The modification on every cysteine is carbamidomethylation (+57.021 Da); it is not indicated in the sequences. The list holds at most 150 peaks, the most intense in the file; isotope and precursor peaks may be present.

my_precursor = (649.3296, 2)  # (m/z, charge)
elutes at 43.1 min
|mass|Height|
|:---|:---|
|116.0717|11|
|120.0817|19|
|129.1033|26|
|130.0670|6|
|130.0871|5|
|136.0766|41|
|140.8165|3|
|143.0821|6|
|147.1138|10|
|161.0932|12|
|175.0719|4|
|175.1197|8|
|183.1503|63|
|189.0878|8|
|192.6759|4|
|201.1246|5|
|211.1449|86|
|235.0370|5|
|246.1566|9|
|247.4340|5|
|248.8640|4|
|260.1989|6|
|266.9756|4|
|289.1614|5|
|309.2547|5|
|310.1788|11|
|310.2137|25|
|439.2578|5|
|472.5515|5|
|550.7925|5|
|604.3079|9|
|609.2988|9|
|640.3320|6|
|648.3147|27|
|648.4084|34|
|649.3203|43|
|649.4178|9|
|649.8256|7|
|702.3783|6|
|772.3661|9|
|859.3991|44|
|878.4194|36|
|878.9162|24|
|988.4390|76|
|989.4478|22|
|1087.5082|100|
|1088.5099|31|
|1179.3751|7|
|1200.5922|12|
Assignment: PLVESYSFEAR
Chance of being right: 99%
Formula: C59H88N14O19
Calculated monoisotopic mass: 1296.6350 Da
Share of listed intensity explained: 61%
Bond coverage: 8 of 10
Species: Homo sapiens
Precursor neutral mass: 1296.645 Da
Annotated peaks:
m/z 120.08: imm(F)
m/z 136.08: imm(Y)
m/z 175.12: y1+
m/z 183.15: a2+
m/z 211.14: b2+
m/z 246.16: y2+
m/z 310.21: b3+
m/z 439.26: b4+
m/z 609.30: y5+
m/z 772.37: y6+
m/z 859.40: y7+
m/z 988.44: y8+
m/z 989.45: y8+ isotope
m/z 1087.51: y9+
m/z 1088.51: y9+ isotope
m/z 1200.59: y10+

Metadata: Sample organism: Homo sapiens. Note that fragmentation was by HCD.